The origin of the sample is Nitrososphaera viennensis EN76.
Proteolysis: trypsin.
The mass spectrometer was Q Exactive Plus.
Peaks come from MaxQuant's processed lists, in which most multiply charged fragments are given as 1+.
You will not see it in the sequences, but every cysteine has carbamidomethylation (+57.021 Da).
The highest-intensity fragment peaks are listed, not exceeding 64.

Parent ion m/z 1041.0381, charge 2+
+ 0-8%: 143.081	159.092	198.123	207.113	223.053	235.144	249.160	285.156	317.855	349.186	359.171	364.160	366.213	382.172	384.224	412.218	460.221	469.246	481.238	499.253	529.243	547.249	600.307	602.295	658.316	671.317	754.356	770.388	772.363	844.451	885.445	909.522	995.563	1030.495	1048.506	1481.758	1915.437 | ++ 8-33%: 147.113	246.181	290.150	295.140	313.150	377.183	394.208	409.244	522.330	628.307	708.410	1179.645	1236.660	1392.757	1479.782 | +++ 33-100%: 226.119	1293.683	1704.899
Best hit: (+43.01)-VFSPQSVGGPSSSLWLYVK 0.85
Modified residues: carbamylation on the N-terminus; Chemical formula: C97H145N23O28; Monoisotopic mass: 2080.0629 Da; Mass error: -0.6 ppm; Explained intensity: 82%; Backbone bonds with an ion: 14 of 18; Protein match: Putative glyoxalase/bleomycin resistance protein/dioxygenase (NVIE_025150, A0A060HJQ9); Residues: 76-94; Observed mass: 2080.062 Da
Explained peaks: 143.081 b(1), 147.113 y(1), 159.092 immonium W, 198.123 PQ-CO internal, 226.119 PQ internal, 246.181 y(2), 290.150 b(2), 295.140 SPQ-H2O internal, 313.150 SPQ internal, 349.186 a(3), 359.171 b(3)-H2O, 377.183 b(3), 409.244 y(3), 412.218 PQSV internal, 460.221 FSPQ internal, 522.330 y(4), 602.295 b(5), 658.316 PSSSLW internal, 671.317 b(6)-H2O, 708.410 y(5), 770.388 b(7)-H2O, 844.451 y(16)-NH3^2+, 995.563 y(8), 1179.645 y(10), 1236.660 y(11), 1293.683 y(12), 1392.757 y(13), 1479.782 y(14), 1704.899 y(16)